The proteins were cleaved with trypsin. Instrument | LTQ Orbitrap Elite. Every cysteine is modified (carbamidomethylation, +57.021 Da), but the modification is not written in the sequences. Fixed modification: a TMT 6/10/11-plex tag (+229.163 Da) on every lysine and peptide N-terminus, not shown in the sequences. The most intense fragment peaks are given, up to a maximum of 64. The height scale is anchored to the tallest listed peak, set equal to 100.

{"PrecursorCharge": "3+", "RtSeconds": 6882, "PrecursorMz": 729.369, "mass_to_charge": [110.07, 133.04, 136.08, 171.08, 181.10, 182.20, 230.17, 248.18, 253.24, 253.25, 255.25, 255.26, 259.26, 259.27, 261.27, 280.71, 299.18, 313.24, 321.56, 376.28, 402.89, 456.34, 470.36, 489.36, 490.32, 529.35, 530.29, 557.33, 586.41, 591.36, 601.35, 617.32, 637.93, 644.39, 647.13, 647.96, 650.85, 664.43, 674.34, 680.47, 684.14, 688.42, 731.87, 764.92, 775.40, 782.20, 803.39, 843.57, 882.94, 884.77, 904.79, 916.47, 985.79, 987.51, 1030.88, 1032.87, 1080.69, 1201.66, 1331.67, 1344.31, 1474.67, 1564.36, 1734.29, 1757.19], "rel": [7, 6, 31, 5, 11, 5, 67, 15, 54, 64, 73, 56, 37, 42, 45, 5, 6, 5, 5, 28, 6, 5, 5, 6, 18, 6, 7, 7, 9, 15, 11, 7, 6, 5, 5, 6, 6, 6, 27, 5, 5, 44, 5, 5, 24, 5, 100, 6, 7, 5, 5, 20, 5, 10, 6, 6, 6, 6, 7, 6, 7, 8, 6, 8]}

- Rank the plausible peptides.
  #1 WGGSGEIATSYCPTNK, probability 0.99

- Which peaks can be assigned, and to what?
  Imm-C(cam) = 133.04, Imm-Y = 136.08, intact tag = 230.17, y1 = 376.28, y2 = 490.32, b3 = 530.29, y3 = 591.36, b4 = 617.32, b5 = 674.34, y4 = 688.42, a6 = 775.40, b6 = 803.39, b7 = 916.47, b8 = 987.51

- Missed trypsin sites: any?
  No.